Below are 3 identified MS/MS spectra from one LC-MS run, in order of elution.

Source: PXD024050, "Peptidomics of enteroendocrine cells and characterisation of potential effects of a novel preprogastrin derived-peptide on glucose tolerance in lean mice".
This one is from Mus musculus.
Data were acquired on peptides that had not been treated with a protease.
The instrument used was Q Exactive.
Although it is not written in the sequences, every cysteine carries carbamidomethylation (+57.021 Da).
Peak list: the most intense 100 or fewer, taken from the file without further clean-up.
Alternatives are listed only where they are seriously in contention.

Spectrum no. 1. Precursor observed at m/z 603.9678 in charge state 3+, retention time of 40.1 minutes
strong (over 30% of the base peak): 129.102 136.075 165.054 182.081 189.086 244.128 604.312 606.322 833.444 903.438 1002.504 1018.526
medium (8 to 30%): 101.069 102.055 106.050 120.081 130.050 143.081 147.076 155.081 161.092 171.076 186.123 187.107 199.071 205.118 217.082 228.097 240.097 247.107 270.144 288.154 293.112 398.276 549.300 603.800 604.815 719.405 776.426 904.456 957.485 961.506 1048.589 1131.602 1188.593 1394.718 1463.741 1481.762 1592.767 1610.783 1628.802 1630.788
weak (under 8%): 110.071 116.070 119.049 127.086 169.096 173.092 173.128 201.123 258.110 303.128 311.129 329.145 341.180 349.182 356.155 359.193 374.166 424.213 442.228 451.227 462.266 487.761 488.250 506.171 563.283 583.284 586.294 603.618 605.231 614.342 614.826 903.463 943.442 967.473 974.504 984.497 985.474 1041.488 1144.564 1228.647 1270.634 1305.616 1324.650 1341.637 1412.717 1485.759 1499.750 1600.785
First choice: TSVATKKTEQGPPSSEY, 99%
Elemental formula: C77H124N20O30 | Theoretical neutral mass: 1808.8792 Da | Precursor neutral mass: 1808.882 Da
Assigned peaks: 182.081 = y_1, 136.075 = Y immonium, 606.322 = b_12-NH3++, 189.086 = b_2, 270.144 = b_3-H2O, 102.055 = E immonium, 293.112 = y_2-H2O, 1481.762 = b_15-H2O, 1628.802 = b_16, 161.092 = a_2, 1610.783 = b_16-H2O, 1394.718 = b_14-H2O, 288.154 = b_3, 171.076 = b_2-H2O, 1131.602 = b_11, 359.193 = b_4, 1412.717 = b_14, 442.228 = b_5-H2O, 1499.750 = b_15, 1228.647 = b_12, 311.129 = y_2, 341.180 = b_4-H2O, 614.826 = b_12++

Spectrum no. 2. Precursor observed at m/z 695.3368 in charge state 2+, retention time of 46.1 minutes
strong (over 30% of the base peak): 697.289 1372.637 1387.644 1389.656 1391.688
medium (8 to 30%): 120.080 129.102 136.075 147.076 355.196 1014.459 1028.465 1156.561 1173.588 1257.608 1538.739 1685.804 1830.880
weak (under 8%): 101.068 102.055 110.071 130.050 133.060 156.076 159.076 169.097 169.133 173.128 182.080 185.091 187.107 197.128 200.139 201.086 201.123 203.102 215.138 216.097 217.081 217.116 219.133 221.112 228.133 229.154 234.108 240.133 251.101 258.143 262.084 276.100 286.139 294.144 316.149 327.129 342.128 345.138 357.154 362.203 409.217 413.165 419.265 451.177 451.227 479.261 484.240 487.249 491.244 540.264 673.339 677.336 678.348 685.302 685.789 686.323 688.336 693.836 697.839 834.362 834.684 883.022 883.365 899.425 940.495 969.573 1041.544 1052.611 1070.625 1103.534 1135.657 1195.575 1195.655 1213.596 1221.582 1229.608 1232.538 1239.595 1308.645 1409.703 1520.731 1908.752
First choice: TDYYRSLEKTN, 90%
Elemental formula: C60H92N16O22 | Theoretical neutral mass: 1388.6572 Da | Precursor neutral mass: 1388.659 Da
Assigned peaks: 1389.656 = prec, 1257.608 = b_10, 1156.561 = b_9, 1173.588 = y_9, 1028.465 = b_8, 136.075 = Y immonium, 217.081 = b_2, 234.108 = y_2, 1239.595 = b_10-H2O, 133.060 = y_1, 686.323 = prec-H2O++, 102.055 = E immonium, 216.097 = y_2-H2O, 899.425 = b_7, 1229.608 = a_10, 491.244 = y_4, 362.203 = y_3

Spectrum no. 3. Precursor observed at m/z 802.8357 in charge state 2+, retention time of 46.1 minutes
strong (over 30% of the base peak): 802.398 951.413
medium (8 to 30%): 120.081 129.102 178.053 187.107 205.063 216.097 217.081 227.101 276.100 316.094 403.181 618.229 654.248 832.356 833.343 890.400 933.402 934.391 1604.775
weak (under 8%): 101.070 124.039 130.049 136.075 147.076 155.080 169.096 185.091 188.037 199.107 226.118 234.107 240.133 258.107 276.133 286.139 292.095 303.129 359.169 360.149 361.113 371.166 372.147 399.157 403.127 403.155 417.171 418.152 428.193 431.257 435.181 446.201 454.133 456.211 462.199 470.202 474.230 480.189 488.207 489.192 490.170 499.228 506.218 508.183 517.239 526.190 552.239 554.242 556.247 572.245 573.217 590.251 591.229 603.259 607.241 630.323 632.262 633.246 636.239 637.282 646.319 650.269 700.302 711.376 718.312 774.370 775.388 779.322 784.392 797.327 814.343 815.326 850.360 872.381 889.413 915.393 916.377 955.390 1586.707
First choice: GM(ox)SSFQPGFGSAGGSNT, 99%
Elemental formula: C66H97N19O26S | Theoretical neutral mass: 1603.6573 Da | Precursor neutral mass: 1603.657 Da
Assigned peaks: 951.413 = y_11, 205.063 = b_2, 933.402 = y_11-H2O, 217.081 = y_2-NH3, 120.081 = F immonium, 216.097 = y_2-H2O, 934.391 = y_11-NH3, 654.248 = b_6, 636.239 = b_6-H2O, 590.251 = b_6-CH4SO, 234.107 = y_2, 650.269 = y_8, 417.171 = y_5-H2O, 361.113 = b_4-H2O, 292.095 = b_3, 101.070 = Q immonium, 508.183 = b_5-H2O, 506.218 = y_6, 955.390 = b_9, 360.149 = y_4-H2O, 633.246 = y_8-NH3, 418.152 = y_5-NH3, 526.190 = b_5, 517.239 = internal PGFGSA, 489.192 = y_6-NH3, 632.262 = y_8-H2O, 488.207 = y_6-H2O, 435.181 = y_5, 446.201 = internal PGFGS, 303.129 = y_3-H2O, 779.322 = y_9-H2O, 359.169 = internal PGFG, 462.199 = b_5-CH4SO